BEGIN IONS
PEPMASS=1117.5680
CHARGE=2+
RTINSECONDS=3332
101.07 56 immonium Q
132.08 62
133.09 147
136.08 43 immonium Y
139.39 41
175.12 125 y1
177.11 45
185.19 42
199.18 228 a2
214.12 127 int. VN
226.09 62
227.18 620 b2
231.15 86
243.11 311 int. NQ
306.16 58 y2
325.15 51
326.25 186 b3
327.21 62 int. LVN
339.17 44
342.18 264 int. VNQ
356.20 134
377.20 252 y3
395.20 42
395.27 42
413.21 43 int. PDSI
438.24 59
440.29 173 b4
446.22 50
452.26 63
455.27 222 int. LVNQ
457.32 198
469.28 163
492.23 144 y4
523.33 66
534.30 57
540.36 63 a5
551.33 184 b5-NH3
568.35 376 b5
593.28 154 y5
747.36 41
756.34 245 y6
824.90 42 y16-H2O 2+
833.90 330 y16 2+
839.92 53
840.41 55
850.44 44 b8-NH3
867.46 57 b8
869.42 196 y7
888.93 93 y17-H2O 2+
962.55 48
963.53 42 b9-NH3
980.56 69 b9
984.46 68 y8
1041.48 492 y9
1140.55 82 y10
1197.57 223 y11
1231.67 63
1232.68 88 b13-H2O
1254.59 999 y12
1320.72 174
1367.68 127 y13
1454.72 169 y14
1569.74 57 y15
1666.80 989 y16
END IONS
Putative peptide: ILVNQPDSIGGVGDIYTDAMR
Estimated confidence: 99%
Modified residues: none; Chemical formula: C96H156N26O33S; Error: +7.4 ppm; Explained intensity: 81%; Backbone bonds with an ion: 19 of 20; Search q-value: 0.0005; Protein match: Aldehyde-alcohol dehydrogenase (adhE, A0AB35G039); Residues: 418-438; Residues whose order the peaks leave open: none

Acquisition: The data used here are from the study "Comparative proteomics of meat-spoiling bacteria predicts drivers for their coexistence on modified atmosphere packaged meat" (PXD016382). The sample: material: bacterial cells; medium: meat simulation medium; time: exponential growth phase. Digestion: trypsin. Recorded with HCD fragmentation (instrument: Q Exactive HF-X).